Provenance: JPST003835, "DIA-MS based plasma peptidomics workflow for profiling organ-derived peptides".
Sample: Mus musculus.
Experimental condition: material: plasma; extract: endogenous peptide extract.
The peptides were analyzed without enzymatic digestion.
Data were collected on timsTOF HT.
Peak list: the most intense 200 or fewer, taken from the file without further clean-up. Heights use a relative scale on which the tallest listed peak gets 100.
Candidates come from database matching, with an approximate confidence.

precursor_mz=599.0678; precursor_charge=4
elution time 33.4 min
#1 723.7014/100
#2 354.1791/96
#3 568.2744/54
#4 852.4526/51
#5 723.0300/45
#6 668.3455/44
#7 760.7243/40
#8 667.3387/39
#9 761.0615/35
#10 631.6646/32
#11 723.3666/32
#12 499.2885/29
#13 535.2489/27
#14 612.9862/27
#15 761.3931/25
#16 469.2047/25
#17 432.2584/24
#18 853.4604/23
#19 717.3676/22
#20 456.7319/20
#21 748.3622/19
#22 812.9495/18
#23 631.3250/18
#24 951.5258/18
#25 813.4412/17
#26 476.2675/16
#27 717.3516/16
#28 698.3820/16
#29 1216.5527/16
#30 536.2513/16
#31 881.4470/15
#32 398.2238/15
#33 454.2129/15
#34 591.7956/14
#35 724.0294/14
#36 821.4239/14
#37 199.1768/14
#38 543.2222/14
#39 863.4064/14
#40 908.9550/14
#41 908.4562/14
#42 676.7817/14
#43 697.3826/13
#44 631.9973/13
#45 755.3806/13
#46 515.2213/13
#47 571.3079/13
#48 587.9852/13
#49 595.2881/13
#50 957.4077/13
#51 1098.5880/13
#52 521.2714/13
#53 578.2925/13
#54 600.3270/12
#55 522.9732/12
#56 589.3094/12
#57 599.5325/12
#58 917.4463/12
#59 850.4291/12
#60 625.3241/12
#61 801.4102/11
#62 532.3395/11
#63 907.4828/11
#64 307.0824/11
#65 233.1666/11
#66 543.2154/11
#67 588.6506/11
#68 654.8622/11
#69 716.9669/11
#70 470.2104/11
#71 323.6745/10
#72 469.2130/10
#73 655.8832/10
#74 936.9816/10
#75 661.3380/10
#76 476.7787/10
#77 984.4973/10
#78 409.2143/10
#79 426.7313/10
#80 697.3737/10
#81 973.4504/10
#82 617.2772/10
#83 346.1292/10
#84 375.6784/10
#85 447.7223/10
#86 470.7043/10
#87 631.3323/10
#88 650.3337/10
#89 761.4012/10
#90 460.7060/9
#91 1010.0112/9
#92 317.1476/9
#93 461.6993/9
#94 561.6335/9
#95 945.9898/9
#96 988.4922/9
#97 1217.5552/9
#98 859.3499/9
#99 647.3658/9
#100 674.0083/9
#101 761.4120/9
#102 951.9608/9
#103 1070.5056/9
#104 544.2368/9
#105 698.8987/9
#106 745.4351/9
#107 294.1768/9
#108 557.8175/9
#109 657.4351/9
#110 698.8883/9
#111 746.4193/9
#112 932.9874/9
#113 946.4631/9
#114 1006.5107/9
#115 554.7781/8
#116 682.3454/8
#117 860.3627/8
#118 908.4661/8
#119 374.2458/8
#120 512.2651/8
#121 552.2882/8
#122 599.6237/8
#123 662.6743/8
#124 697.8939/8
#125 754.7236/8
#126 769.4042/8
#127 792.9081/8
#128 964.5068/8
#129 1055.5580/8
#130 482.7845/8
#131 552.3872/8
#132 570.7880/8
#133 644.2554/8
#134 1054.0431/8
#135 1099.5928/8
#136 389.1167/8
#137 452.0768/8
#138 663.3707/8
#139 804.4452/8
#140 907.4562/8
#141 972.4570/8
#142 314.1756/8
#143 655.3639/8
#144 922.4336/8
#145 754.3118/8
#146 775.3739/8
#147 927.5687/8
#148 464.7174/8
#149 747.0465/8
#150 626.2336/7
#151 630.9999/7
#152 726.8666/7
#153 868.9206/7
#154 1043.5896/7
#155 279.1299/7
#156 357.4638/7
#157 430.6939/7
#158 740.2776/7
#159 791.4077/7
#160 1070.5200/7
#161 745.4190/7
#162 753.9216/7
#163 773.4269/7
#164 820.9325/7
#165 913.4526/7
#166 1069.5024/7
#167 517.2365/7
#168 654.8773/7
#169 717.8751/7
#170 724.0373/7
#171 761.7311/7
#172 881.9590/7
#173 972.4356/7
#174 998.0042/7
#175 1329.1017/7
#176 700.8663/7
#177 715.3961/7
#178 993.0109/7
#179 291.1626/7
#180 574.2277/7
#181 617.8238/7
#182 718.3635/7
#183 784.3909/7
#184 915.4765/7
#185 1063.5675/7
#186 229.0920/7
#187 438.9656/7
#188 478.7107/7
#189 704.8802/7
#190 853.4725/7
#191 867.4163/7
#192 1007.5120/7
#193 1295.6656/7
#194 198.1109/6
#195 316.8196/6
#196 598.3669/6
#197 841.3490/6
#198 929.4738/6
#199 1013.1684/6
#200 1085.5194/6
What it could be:
1. IIFEEHTQSPIFVGKVVDPTH - 0.50
2. IIFEEHTQSPLFVGKVVDPTH - 0.50
The sequence fits with Ile and with Leu.
Neutral mass: 2392.242 Da
Ions assigned for the leading candidate: 199.18 (a2), 317.15 (int. TQS), 354.18 (y3), 374.25 (b3), 398.22 (y7++), 426.73 (y8++), 432.26 (int. FVGK), 469.20 (y4), 470.21 (y4 M+1), 476.27 (y9++), 543.22 (int. FEEH), 568.27 (y5), 587.99 (y16+++), 591.80 (b10++), 631.00 (y17+++), 631.33 (y17+++ M+1), 654.86 (y12++), 655.36 (y12++ M+1), 667.34 (y6), 674.01 (y18+++), 698.38 (y13++), 698.89 (y13++ M+1), 723.03 (y19+++), 723.37 (y19+++ M+1), 760.72 (y20+++), 761.06 (y20+++ M+1), 761.39 (y20+++ M+2), 761.40 (y20+++ M+2), 761.73 (y20+++ M+3), 791.41 (b14-NH3++), 812.95 (y15++), 852.45 (y8), 853.46 (y8 M+1), 936.98 (y17-H2O++), 945.99 (y17++), 951.53 (y9), 1085.52 (b9), 1098.59 (y10), 1099.59 (y10 M+1), 1295.67 (b11)